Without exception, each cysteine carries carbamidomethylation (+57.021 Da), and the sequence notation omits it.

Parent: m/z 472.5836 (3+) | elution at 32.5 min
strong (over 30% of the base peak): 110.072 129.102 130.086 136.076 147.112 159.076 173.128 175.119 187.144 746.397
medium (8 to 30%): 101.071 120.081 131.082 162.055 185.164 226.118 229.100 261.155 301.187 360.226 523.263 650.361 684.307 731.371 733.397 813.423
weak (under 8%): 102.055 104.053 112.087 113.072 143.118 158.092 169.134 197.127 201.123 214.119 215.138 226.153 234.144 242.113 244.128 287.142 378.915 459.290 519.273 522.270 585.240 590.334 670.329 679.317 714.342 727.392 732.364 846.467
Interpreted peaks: y1 at 147.112, y2 at 261.155, y2(2+) at 131.082, y3 at 360.226, y4 at 459.290, y5 at 590.334, y6 at 727.392, y9(2+) at 522.270, b2 at 159.076, y1-H2O at 129.102, y1-NH3 at 130.086, y2-NH3 at 244.128, b3-H2O at 242.113, M immonium at 104.053, H immonium at 110.072
Best hit: TGTLTTNHMVVNK, 99%
Modifications: none
Molecular formula: C59H102N18O20S
Monoisotopic mass: 1414.7238 Da
Intensity explained: 42%
Bond coverage: 8 of 12
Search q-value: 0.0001
Neutral mass: 1414.729 Da
Order taken from the database: T1-G2, T3-L4, T5-N7

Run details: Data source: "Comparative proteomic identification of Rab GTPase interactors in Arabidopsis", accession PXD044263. The analysed material came from Arabidopsis thaliana. The study sought candidate interactors of post-Golgi Rab GTPases in Arabidopsis roots. GFP-tagged RAB-A5c, RAB-A2a and RAB-G3f were pulled down with anti-GFP beads from crosslinked microsomes, with untagged wild-type Col-0 plants as control, about three replicates per line. Interactor lists were ranked by comparing the proteomes. Experimental condition: strain: Col-0; material: roots; treatment: naphthyl acetic acid; dose: 5 µM; time: 3 days after treatment (17 days growth); medium: 0.3x Murashige and Skoog, 1% sucrose, liquid; extract: anti-GFP co-immunoprecipitation of crosslinked microsomes. Proteins were subjected to digestion with trypsin. The spectra were recorded on Q Exactive.